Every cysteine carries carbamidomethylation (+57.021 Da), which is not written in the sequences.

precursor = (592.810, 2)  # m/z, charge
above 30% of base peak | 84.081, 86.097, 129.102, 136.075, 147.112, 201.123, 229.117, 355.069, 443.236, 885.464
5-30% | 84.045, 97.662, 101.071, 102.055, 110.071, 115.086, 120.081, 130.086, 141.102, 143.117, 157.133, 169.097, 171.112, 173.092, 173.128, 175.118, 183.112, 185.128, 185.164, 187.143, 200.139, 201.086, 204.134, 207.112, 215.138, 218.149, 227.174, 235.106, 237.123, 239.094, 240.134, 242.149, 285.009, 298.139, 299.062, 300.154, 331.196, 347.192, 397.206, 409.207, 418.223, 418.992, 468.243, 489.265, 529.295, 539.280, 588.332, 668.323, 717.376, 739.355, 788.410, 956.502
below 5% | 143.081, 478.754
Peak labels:
  147.112 y1
  218.149 y2
  347.192 y3
  489.265 y5
  588.332 y6
  717.376 y7
  788.410 y8
  885.464 y9
  443.236 y9(2+)
  956.502 y10
  478.754 y10(2+)
  229.117 b2
  300.154 b3
  397.206 b4
  468.243 b5
  129.102 y1-H2O
  130.086 y1-NH3
  200.139 y2-H2O
  201.123 a2
  115.086 int(AA-CO)
  141.102 int(AP-CO)
  143.081 int(AA)
  143.117 int(VA-CO)
  169.097 int(AP)
  171.112 int(VA)
  173.092 int(EA-CO)
  201.086 int(EA)
  240.134 int(APA)
  242.149 int(VAA)
  298.139 int(EAP)
  539.280 int(PAEVAA)
  84.045 imm E-H2O
  84.081 imm K-NH3
  102.055 imm E
Peptide: VEAPAEVAAEAK, 0.99
PTMs: none
Backbone bonds with an ion: 9 of 11
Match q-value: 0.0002
Order taken from the database: V1-E2

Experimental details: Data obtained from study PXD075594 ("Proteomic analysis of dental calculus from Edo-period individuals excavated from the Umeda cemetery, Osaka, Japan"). Experimental condition: organism: Homo sapiens; material: dental calculus (archaeological). Proteins were proteolysed with trypsin. Acquired on Q Exactive Plus with HCD.